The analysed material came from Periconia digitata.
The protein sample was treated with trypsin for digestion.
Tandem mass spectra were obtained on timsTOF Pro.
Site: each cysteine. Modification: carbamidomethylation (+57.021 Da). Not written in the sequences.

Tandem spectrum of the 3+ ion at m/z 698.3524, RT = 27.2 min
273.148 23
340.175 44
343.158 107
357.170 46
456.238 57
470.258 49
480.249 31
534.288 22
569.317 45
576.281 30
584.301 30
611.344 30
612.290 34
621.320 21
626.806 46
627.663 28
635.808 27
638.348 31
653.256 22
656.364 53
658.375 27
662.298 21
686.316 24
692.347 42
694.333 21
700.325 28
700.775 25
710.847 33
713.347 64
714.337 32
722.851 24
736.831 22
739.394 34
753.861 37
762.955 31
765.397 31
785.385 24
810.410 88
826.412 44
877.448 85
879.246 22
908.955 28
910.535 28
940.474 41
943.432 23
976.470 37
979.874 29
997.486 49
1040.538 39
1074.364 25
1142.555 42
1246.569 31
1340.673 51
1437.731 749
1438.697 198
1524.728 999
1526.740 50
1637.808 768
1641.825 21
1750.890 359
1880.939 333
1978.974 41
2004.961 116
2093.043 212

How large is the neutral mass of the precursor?
With 1.00728 as the proton mass, (m/z − 1.00728) × 3 = 2092.035 Da.

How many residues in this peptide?
Residues: 19.

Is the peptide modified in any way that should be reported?
No, none to report.

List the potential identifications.
VNEILSPAQSIDIHNAESR
Confidence: near certain

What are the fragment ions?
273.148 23 unknown
340.175 44 unknown
343.158 107 b3
357.170 46 y6²⁺
456.238 57 b4
470.258 49 NEIL internal
480.249 31 unknown
534.288 22 unknown
569.317 45 b5
576.281 30 y5
584.301 30 y16³⁺
611.344 30 unknown
612.290 34 unknown
621.320 21 unknown
626.806 46 y11-NH3²⁺
627.663 28 unknown
635.808 27 unknown
638.348 31 b6-H2O
653.256 22 unknown
656.364 53 b6
658.375 27 unknown
662.298 21 unknown
686.316 24 unknown
692.347 42 precursor-H2O³⁺
694.333 21 unknown
700.325 28 unknown
700.775 25 unknown
710.847 33 y13-NH3²⁺
713.347 64 unknown
714.337 32 unknown
722.851 24 unknown
736.831 22 unknown
739.394 34 unknown
753.861 37 y14-H2O²⁺
762.955 31 unknown
765.397 31 unknown
785.385 24 unknown
810.410 88 y15-H2O²⁺
826.412 44 y7
877.448 85 unknown
879.246 22 unknown
908.955 28 unknown
910.535 28 unknown
940.474 41 y17²⁺
943.432 23 unknown
976.470 37 unknown
979.874 29 unknown
997.486 49 y18²⁺
1040.538 39 unknown
1074.364 25 unknown
1142.555 42 unknown
1246.569 31 unknown
1340.673 51 y12
1437.731 749 y13
1438.697 198 unknown
1524.728 999 y14
1526.740 50 unknown
1637.808 768 y15
1641.825 21 unknown
1750.890 359 y16
1880.939 333 unknown
1978.974 41 unknown
2004.961 116 unknown
2093.043 212 precursor